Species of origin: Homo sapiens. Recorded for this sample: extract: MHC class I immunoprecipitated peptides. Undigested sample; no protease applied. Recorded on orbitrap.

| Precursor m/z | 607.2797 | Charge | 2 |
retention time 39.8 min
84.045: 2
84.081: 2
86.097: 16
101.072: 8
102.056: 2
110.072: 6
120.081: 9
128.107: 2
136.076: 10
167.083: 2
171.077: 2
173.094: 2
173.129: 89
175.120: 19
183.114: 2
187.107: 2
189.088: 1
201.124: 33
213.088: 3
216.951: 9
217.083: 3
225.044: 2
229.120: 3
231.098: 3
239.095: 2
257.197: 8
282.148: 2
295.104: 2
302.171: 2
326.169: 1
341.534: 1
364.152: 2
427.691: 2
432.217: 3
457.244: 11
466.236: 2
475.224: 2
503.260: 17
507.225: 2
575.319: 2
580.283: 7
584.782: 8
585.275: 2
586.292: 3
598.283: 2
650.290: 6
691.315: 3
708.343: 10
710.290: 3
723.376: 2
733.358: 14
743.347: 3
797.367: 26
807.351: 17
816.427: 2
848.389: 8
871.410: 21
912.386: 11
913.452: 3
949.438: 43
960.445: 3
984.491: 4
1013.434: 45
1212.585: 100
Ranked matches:
1) TVTDFM[Oxidation]AQER (prob. 99%)
PTMs: oxidation on M6
Calculated mass: 1212.5445 Da
Error: +0.3 ppm
Intensity explained: 55%
Backbone bonds with an ion: 7 of 9
Taxon: Homo sapiens
Neutral mass: 1212.545 Da
Fragment annotation:
173.129	a2
1013.434	y8
949.438	y8-CH4SO
201.124	b2
797.367	y6
175.120	y1
503.260	y4
733.358	y6-CH4SO
912.386	y7
120.081	F immonium
101.072	Q immonium
848.389	y7-CH4SO
650.290	y5
217.083	int. TD
586.292	y5-CH4SO
432.217	y3
598.283	precursor-H2O(2+)
364.152	int. TDF
183.114	b2-H2O
475.224	y8-CH4SO(2+)
84.045	E-H2O immonium
507.225	y8(2+)
302.171	b3
102.056	E immonium
189.088	int. TD-CO